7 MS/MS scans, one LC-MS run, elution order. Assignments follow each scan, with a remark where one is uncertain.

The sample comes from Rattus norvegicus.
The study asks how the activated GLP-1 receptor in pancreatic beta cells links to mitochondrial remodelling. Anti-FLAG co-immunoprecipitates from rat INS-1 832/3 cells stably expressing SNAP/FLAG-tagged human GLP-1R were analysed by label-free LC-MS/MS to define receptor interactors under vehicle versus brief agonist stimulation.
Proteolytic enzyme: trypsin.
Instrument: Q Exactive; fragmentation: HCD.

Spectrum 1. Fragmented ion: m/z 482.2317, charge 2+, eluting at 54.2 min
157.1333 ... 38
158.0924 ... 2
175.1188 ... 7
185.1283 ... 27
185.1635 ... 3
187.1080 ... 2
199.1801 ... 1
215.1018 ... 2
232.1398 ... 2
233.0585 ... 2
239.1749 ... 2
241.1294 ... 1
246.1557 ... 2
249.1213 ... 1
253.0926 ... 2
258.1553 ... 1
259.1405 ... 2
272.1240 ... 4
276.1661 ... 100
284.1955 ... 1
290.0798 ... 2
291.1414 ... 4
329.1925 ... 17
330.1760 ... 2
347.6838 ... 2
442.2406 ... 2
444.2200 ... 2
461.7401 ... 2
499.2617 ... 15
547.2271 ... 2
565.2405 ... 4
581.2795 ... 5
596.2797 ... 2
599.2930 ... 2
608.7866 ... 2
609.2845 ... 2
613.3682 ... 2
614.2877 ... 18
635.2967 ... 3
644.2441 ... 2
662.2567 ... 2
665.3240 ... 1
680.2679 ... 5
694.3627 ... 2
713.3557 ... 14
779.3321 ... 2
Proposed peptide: ALVDGPC[Dioxidation]TR
Probability correct: 85%
Modified residues: dioxidation on C7
Mass error: -0.3 ppm
Bond coverage: 5 of 8
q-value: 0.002
Explained peaks:
157.1333 ... 38 <a2+>
158.0924 ... 2 <y1-NH3+>
175.1188 ... 7 <y1+>
185.1283 ... 27 <b2+>
185.1635 ... 3 <?>
187.1080 ... 2 <internal VD-CO>
199.1801 ... 1 <?>
215.1018 ... 2 <internal VD>
232.1398 ... 2 <?>
233.0585 ... 2 <internal PC[Dioxidation]>
239.1749 ... 2 <?>
241.1294 ... 1 <?>
246.1557 ... 2 <?>
249.1213 ... 1 <?>
253.0926 ... 2 <?>
258.1553 ... 1 <y2-H2O+>
259.1405 ... 2 <y2-NH3+>
272.1240 ... 4 <internal VDG>
276.1661 ... 100 <y2+>
284.1955 ... 1 <b3+>
290.0798 ... 2 <internal GPC[Dioxidation]>
291.1414 ... 4 <?>
329.1925 ... 17 <?>
330.1760 ... 2 <?>
347.6838 ... 2 <?>
442.2406 ... 2 <?>
444.2200 ... 2 <?>
461.7401 ... 2 <?>
499.2617 ... 15 <?>
547.2271 ... 2 <y5-H2O+>
565.2405 ... 4 <y5+>
581.2795 ... 5 <?>
596.2797 ... 2 <?>
599.2930 ... 2 <?>
608.7866 ... 2 <?>
609.2845 ... 2 <?>
613.3682 ... 2 <?>
614.2877 ... 18 <?>
635.2967 ... 3 <?>
644.2441 ... 2 <?>
662.2567 ... 2 <y6-H2O+>
665.3240 ... 1 <?>
680.2679 ... 5 <y6+>
694.3627 ... 2 <?>
713.3557 ... 14 <?>
779.3321 ... 2 <y7+>

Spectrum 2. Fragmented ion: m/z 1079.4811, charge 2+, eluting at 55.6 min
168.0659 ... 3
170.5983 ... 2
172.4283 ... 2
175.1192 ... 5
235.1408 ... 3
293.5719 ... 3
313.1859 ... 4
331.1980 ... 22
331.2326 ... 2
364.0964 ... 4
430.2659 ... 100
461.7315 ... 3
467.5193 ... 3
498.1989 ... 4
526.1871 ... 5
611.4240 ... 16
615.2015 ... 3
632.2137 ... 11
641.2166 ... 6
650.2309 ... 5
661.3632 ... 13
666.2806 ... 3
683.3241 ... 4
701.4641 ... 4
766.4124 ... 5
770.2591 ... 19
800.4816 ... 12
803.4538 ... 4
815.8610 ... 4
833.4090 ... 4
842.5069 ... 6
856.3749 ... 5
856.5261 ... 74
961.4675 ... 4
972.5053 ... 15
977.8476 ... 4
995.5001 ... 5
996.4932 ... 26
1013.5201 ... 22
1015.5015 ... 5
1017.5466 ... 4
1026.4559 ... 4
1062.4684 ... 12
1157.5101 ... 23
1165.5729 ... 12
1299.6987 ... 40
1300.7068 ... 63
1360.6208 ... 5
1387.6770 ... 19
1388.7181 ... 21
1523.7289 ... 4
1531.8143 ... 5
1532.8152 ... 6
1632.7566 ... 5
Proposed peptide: DGESHDEPESLQGDTTLGNR picked at isotope +1
Probability correct: 85%
Modified residues: none
Bond coverage: 7 of 19
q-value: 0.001
Explained peaks:
168.0659 ... 3 <?>
170.5983 ... 2 <?>
172.4283 ... 2 <?>
175.1192 ... 5 <y1+>
235.1408 ... 3 <?>
293.5719 ... 3 <?>
313.1859 ... 4 <?>
331.1980 ... 22 <?>
331.2326 ... 2 <?>
364.0964 ... 4 <?>
430.2659 ... 100 <?>
461.7315 ... 3 <?>
467.5193 ... 3 <?>
498.1989 ... 4 <?>
526.1871 ... 5 <b5+>
611.4240 ... 16 <?>
615.2015 ... 3 <?>
632.2137 ... 11 <?>
641.2166 ... 6 <b6+>
650.2309 ... 5 <?>
661.3632 ... 13 <y6+>
666.2806 ... 3 <?>
683.3241 ... 4 <?>
701.4641 ... 4 <?>
766.4124 ... 5 <?>
770.2591 ... 19 <b7+>
800.4816 ... 12 <?>
803.4538 ... 4 <?>
815.8610 ... 4 <?>
833.4090 ... 4 <y8+>
842.5069 ... 6 <?>
856.3749 ... 5 <?>
856.5261 ... 74 <?>
961.4675 ... 4 <y9+>
972.5053 ... 15 <?>
977.8476 ... 4 <?>
995.5001 ... 5 <?>
996.4932 ... 26 <?>
1013.5201 ... 22 <?>
1015.5015 ... 5 <?>
1017.5466 ... 4 <?>
1026.4559 ... 4 <?>
1062.4684 ... 12 <?>
1157.5101 ... 23 <?>
1165.5729 ... 12 <?>
1299.6987 ... 40 <?>
1300.7068 ... 63 <?>
1360.6208 ... 5 <?>
1387.6770 ... 19 <y13+>
1388.7181 ... 21 <?>
1523.7289 ... 4 <?>
1531.8143 ... 5 <?>
1532.8152 ... 6 <?>
1632.7566 ... 5 <?>

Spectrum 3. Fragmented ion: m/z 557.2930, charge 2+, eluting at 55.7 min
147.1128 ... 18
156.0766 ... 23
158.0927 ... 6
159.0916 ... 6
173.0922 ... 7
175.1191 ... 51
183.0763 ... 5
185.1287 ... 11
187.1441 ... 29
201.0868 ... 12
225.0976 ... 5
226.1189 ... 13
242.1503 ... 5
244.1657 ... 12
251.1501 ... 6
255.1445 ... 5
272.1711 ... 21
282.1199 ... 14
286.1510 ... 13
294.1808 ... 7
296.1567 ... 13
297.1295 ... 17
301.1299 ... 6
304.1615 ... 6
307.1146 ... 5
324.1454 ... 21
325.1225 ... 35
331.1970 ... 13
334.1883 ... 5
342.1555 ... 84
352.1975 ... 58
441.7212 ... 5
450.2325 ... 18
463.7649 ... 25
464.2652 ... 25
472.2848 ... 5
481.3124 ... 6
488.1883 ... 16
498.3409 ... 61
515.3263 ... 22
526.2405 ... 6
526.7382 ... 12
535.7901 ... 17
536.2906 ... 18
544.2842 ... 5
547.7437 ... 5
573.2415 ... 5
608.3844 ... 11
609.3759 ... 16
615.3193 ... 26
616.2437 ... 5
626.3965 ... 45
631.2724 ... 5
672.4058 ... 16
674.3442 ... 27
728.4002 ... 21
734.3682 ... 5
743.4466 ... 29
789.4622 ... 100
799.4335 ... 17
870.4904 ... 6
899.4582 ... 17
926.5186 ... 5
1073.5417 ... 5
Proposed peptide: [Carbamyl]-GSHYQPILR
Probability correct: 85%
Modified residues: carbamylation on the N-terminus
Mass error: -1.1 ppm
Bond coverage: 5 of 8
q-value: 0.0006
Explained peaks:
147.1128 ... 18 <?>
156.0766 ... 23 <?>
158.0927 ... 6 <y1-NH3+>
159.0916 ... 6 <?>
173.0922 ... 7 <?>
175.1191 ... 51 <y1+>
183.0763 ... 5 <?>
185.1287 ... 11 <?>
187.1441 ... 29 <?>
201.0868 ... 12 <?>
225.0976 ... 5 <?>
226.1189 ... 13 <?>
242.1503 ... 5 <?>
244.1657 ... 12 <?>
251.1501 ... 6 <?>
255.1445 ... 5 <?>
272.1711 ... 21 <?>
282.1199 ... 14 <?>
286.1510 ... 13 <?>
294.1808 ... 7 <?>
296.1567 ... 13 <?>
297.1295 ... 17 <a3+>
301.1299 ... 6 <?>
304.1615 ... 6 <?>
307.1146 ... 5 <b3-H2O+>
324.1454 ... 21 <?>
325.1225 ... 35 <b3+>
331.1970 ... 13 <?>
334.1883 ... 5 <?>
342.1555 ... 84 <?>
352.1975 ... 58 <?>
441.7212 ... 5 <?>
450.2325 ... 18 <?>
463.7649 ... 25 <y7++>
464.2652 ... 25 <y7++ M+1>
472.2848 ... 5 <?>
481.3124 ... 6 <y4-NH3+>
488.1883 ... 16 <b4+>
498.3409 ... 61 <y4+>
515.3263 ... 22 <?>
526.2405 ... 6 <internal HYQP>
526.7382 ... 12 <?>
535.7901 ... 17 <?>
536.2906 ... 18 <?>
544.2842 ... 5 <?>
547.7437 ... 5 <?>
573.2415 ... 5 <?>
608.3844 ... 11 <?>
609.3759 ... 16 <y5-NH3+>
615.3193 ... 26 <?>
616.2437 ... 5 <b5+>
626.3965 ... 45 <y5+>
631.2724 ... 5 <?>
672.4058 ... 16 <?>
674.3442 ... 27 <?>
728.4002 ... 21 <?>
734.3682 ... 5 <?>
743.4466 ... 29 <?>
789.4622 ... 100 <y6+>
799.4335 ... 17 <?>
870.4904 ... 6 <?>
899.4582 ... 17 <?>
926.5186 ... 5 <y7+>
1073.5417 ... 5 <?>

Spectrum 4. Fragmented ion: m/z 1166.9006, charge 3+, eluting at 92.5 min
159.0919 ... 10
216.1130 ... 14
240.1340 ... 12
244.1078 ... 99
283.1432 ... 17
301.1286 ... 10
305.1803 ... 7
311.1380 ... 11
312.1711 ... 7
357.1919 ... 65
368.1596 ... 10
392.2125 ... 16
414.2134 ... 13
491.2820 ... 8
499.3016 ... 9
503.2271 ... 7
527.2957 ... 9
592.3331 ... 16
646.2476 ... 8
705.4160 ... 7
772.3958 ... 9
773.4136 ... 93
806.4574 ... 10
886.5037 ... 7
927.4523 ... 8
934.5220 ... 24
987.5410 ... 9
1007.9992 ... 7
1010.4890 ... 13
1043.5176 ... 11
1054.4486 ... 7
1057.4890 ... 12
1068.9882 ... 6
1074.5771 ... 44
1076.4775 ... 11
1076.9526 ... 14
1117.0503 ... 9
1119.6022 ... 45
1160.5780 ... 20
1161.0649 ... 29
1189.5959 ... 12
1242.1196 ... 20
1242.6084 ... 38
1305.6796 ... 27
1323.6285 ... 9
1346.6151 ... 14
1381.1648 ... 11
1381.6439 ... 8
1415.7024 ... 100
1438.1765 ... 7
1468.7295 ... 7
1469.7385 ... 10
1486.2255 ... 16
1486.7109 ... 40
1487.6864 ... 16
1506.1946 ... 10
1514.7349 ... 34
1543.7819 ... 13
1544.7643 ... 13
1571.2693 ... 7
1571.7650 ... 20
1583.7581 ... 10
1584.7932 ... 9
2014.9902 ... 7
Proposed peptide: GWLLGPNN[Deamidated]YYSFASQQQKPEDSTIPSTELAR
Probability correct: 65%
Other possibilities: GWLLGPN[Deamidated]NYYSFASQQQKPEDSTIPSTELAR (25%)
Explained peaks, taking the likeliest candidate:
159.0919 ... 10 <immonium W>
216.1130 ... 14 <a2+>
240.1340 ... 12 <?>
244.1078 ... 99 <b2+>
283.1432 ... 17 <?>
301.1286 ... 10 <?>
305.1803 ... 7 <?>
311.1380 ... 11 <?>
312.1711 ... 7 <?>
357.1919 ... 65 <b3+>
368.1596 ... 10 <?>
392.2125 ... 16 <?>
414.2134 ... 13 <?>
491.2820 ... 8 <?>
499.3016 ... 9 <a5+>
503.2271 ... 7 <?>
527.2957 ... 9 <b5+>
592.3331 ... 16 <?>
646.2476 ... 8 <?>
705.4160 ... 7 <?>
772.3958 ... 9 <y14++>
773.4136 ... 93 <y7+>
806.4574 ... 10 <?>
886.5037 ... 7 <y8+>
927.4523 ... 8 <?>
934.5220 ... 24 <?>
987.5410 ... 9 <y9+>
1007.9992 ... 7 <y18++>
1010.4890 ... 13 <?>
1043.5176 ... 11 <y19++>
1054.4486 ... 7 <?>
1057.4890 ... 12 <?>
1068.9882 ... 6 <?>
1074.5771 ... 44 <y10+>
1076.4775 ... 11 <?>
1076.9526 ... 14 <?>
1117.0503 ... 9 <y20++>
1119.6022 ... 45 <?>
1160.5780 ... 20 <y21++>
1161.0649 ... 29 <?>
1189.5959 ... 12 <y11+>
1242.1196 ... 20 <y22++>
1242.6084 ... 38 <?>
1305.6796 ... 27 <?>
1323.6285 ... 9 <y23++>
1346.6151 ... 14 <?>
1381.1648 ... 11 <y24++>
1381.6439 ... 8 <?>
1415.7024 ... 100 <y13+>
1438.1765 ... 7 <y25++>
1468.7295 ... 7 <?>
1469.7385 ... 10 <?>
1486.2255 ... 16 <?>
1486.7109 ... 40 <y26++>
1487.6864 ... 16 <?>
1506.1946 ... 10 <b27++>
1514.7349 ... 34 <?>
1543.7819 ... 13 <y14+>
1544.7643 ... 13 <?>
1571.2693 ... 7 <?>
1571.7650 ... 20 <y28++>
1583.7581 ... 10 <?>
1584.7932 ... 9 <?>
2014.9902 ... 7 <y18+>

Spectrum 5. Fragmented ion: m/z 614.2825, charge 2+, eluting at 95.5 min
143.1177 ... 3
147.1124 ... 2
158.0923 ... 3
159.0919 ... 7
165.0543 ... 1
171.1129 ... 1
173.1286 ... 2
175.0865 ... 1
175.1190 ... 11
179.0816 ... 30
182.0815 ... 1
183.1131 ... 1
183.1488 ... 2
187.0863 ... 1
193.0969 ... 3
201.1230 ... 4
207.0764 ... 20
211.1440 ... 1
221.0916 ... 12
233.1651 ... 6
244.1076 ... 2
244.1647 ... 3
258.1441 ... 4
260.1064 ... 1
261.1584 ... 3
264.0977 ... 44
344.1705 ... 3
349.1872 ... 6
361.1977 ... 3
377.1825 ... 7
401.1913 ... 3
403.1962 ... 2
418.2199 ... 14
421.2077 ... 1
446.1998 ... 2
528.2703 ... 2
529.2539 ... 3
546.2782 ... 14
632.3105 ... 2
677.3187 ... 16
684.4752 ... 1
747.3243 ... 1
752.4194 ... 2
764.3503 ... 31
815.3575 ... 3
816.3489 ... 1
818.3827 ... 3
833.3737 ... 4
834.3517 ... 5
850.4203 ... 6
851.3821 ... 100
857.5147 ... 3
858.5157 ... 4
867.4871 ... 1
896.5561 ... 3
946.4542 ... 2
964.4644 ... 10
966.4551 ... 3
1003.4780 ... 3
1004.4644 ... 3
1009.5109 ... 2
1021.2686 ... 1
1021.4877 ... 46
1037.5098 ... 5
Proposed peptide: [Carbamyl]-YGLSSMQGWR
Probability correct: 85%
Modified residues: carbamylation on the N-terminus
Mass error: +0.2 ppm
Bond coverage: 9 of 9
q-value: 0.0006
Explained peaks:
143.1177 ... 3 <internal GL-CO>
147.1124 ... 2 <?>
158.0923 ... 3 <y1-NH3+>
159.0919 ... 7 <immonium W>
165.0543 ... 1 <?>
171.1129 ... 1 <internal GL>
173.1286 ... 2 <internal LS-CO>
175.0865 ... 1 <?>
175.1190 ... 11 <y1+>
179.0816 ... 30 <a1+>
182.0815 ... 1 <?>
183.1131 ... 1 <internal LS-H2O>
183.1488 ... 2 <?>
187.0863 ... 1 <?>
193.0969 ... 3 <?>
201.1230 ... 4 <internal LS>
207.0764 ... 20 <b1+>
211.1440 ... 1 <?>
221.0916 ... 12 <?>
233.1651 ... 6 <?>
244.1076 ... 2 <internal GW>
244.1647 ... 3 <?>
258.1441 ... 4 <internal GLS>
260.1064 ... 1 <internal MQ>
261.1584 ... 3 <?>
264.0977 ... 44 <b2+>
344.1705 ... 3 <y2-NH3+>
349.1872 ... 6 <a3+>
361.1977 ... 3 <y2+>
377.1825 ... 7 <b3+>
401.1913 ... 3 <y3-NH3+>
403.1962 ... 2 <?>
418.2199 ... 14 <y3+>
421.2077 ... 1 <?>
446.1998 ... 2 <b4-H2O+>
528.2703 ... 2 <y4-H2O+>
529.2539 ... 3 <y4-NH3+>
546.2782 ... 14 <y4+>
632.3105 ... 2 <?>
677.3187 ... 16 <y5+>
684.4752 ... 1 <?>
747.3243 ... 1 <y6-NH3+>
752.4194 ... 2 <?>
764.3503 ... 31 <y6+>
815.3575 ... 3 <?>
816.3489 ... 1 <?>
818.3827 ... 3 <?>
833.3737 ... 4 <y7-H2O+>
834.3517 ... 5 <y7-NH3+>
850.4203 ... 6 <?>
851.3821 ... 100 <y7+>
857.5147 ... 3 <?>
858.5157 ... 4 <?>
867.4871 ... 1 <?>
896.5561 ... 3 <?>
946.4542 ... 2 <y8-H2O+>
964.4644 ... 10 <y8+>
966.4551 ... 3 <?>
1003.4780 ... 3 <y9-H2O+>
1004.4644 ... 3 <y9-NH3+>
1009.5109 ... 2 <?>
1021.2686 ... 1 <?>
1021.4877 ... 46 <y9+>
1037.5098 ... 5 <?>

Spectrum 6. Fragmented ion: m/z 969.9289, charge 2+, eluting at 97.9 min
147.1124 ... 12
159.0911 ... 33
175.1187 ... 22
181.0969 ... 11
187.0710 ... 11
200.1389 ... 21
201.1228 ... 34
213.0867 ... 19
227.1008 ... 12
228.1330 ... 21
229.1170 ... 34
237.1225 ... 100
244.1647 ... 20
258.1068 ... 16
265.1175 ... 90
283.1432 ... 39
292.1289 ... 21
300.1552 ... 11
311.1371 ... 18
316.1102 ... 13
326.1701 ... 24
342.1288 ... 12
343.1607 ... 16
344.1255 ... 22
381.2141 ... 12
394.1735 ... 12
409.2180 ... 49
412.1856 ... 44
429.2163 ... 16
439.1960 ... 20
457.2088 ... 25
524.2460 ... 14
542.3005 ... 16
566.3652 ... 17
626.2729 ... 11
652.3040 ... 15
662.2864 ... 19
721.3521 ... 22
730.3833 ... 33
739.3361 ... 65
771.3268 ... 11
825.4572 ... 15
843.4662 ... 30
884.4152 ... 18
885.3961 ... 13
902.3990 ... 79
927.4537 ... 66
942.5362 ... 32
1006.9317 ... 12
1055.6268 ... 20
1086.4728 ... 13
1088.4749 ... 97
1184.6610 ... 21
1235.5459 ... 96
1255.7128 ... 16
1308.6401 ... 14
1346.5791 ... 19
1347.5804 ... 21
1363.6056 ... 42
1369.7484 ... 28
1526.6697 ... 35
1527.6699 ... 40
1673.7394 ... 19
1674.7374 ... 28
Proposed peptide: TYFYQFWYSQDYAR picked at isotope +1
Probability correct: 99%
Modified residues: none
Bond coverage: 11 of 13
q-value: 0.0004
Explained peaks:
147.1124 ... 12 <?>
159.0911 ... 33 <immonium W>
175.1187 ... 22 <y1+>
181.0969 ... 11 <?>
187.0710 ... 11 <?>
200.1389 ... 21 <?>
201.1228 ... 34 <?>
213.0867 ... 19 <?>
227.1008 ... 12 <?>
228.1330 ... 21 <?>
229.1170 ... 34 <?>
237.1225 ... 100 <a2+>
244.1647 ... 20 <?>
258.1068 ... 16 <?>
265.1175 ... 90 <b2+>
283.1432 ... 39 <internal YF-CO>
292.1289 ... 21 <internal YQ>
300.1552 ... 11 <?>
311.1371 ... 18 <internal YF>
316.1102 ... 13 <?>
326.1701 ... 24 <?>
342.1288 ... 12 <?>
343.1607 ... 16 <?>
344.1255 ... 22 <?>
381.2141 ... 12 <?>
394.1735 ... 12 <b3-H2O+>
409.2180 ... 49 <y3+>
412.1856 ... 44 <b3+>
429.2163 ... 16 <?>
439.1960 ... 20 <internal FYQ>
457.2088 ... 25 <?>
524.2460 ... 14 <y4+>
542.3005 ... 16 <?>
566.3652 ... 17 <?>
626.2729 ... 11 <?>
652.3040 ... 15 <y5+>
662.2864 ... 19 <?>
721.3521 ... 22 <?>
730.3833 ... 33 <?>
739.3361 ... 65 <y6+>
771.3268 ... 11 <?>
825.4572 ... 15 <?>
843.4662 ... 30 <?>
884.4152 ... 18 <?>
885.3961 ... 13 <?>
902.3990 ... 79 <y7+>
927.4537 ... 66 <?>
942.5362 ... 32 <?>
1006.9317 ... 12 <?>
1055.6268 ... 20 <?>
1086.4728 ... 13 <?>
1088.4749 ... 97 <y8+>
1184.6610 ... 21 <?>
1235.5459 ... 96 <y9+>
1255.7128 ... 16 <?>
1308.6401 ... 14 <?>
1346.5791 ... 19 <y10-NH3+>
1347.5804 ... 21 <y10-NH3+ M+1>
1363.6056 ... 42 <y10+>
1369.7484 ... 28 <?>
1526.6697 ... 35 <y11+>
1527.6699 ... 40 <y11+ M+1>
1673.7394 ... 19 <y12+>
1674.7374 ... 28 <y12+ M+1>

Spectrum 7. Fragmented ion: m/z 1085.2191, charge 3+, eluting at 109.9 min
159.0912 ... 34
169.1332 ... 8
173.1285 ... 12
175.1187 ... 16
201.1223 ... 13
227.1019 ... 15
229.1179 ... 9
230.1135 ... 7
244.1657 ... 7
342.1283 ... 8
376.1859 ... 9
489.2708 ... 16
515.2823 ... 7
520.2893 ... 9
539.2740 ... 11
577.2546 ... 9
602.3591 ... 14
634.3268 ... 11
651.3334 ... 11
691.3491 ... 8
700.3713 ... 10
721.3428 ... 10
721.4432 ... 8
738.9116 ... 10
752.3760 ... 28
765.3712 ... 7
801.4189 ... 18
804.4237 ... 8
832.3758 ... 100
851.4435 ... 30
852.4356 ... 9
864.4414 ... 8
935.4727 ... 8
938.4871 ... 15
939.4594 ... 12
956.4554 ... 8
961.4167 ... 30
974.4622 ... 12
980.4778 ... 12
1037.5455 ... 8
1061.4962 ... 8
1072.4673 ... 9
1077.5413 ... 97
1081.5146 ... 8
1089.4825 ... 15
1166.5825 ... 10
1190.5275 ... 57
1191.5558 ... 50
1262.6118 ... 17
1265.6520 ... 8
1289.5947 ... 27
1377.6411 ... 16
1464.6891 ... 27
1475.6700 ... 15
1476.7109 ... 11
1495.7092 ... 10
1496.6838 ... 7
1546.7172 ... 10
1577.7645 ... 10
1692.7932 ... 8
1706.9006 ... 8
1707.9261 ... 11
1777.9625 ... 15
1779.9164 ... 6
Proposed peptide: LLDFLLQPSHLQAMVAWVTQEPSASGEER picked at isotope +1
Probability correct: 90%
Modified residues: none
Bond coverage: 13 of 28
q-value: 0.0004
Explained peaks:
159.0912 ... 34 <immonium W>
169.1332 ... 8 <?>
173.1285 ... 12 <?>
175.1187 ... 16 <y1+>
201.1223 ... 13 <?>
227.1019 ... 15 <?>
229.1179 ... 9 <?>
230.1135 ... 7 <?>
244.1657 ... 7 <?>
342.1283 ... 8 <?>
376.1859 ... 9 <internal LDF>
489.2708 ... 16 <b4+>
515.2823 ... 7 <?>
520.2893 ... 9 <?>
539.2740 ... 11 <?>
577.2546 ... 9 <y5+>
602.3591 ... 14 <b5+>
634.3268 ... 11 <internal PSHLQA>
651.3334 ... 11 <?>
691.3491 ... 8 <?>
700.3713 ... 10 <?>
721.3428 ... 10 <?>
721.4432 ... 8 <?>
738.9116 ... 10 <b13++>
752.3760 ... 28 <?>
765.3712 ... 7 <?>
801.4189 ... 18 <?>
804.4237 ... 8 <b14++>
832.3758 ... 100 <y8+>
851.4435 ... 30 <?>
852.4356 ... 9 <?>
864.4414 ... 8 <?>
935.4727 ... 8 <?>
938.4871 ... 15 <?>
939.4594 ... 12 <?>
956.4554 ... 8 <?>
961.4167 ... 30 <y9+>
974.4622 ... 12 <?>
980.4778 ... 12 <?>
1037.5455 ... 8 <?>
1061.4962 ... 8 <?>
1072.4673 ... 9 <y10-NH3+>
1077.5413 ... 97 <?>
1081.5146 ... 8 <?>
1089.4825 ... 15 <y10+>
1166.5825 ... 10 <?>
1190.5275 ... 57 <y11+>
1191.5558 ... 50 <?>
1262.6118 ... 17 <?>
1265.6520 ... 8 <?>
1289.5947 ... 27 <y12+>
1377.6411 ... 16 <?>
1464.6891 ... 27 <?>
1475.6700 ... 15 <y13+>
1476.7109 ... 11 <?>
1495.7092 ... 10 <?>
1496.6838 ... 7 <?>
1546.7172 ... 10 <y14+>
1577.7645 ... 10 <?>
1692.7932 ... 8 <?>
1706.9006 ... 8 <b15+>
1707.9261 ... 11 <?>
1777.9625 ... 15 <b16+>
1779.9164 ... 6 <?>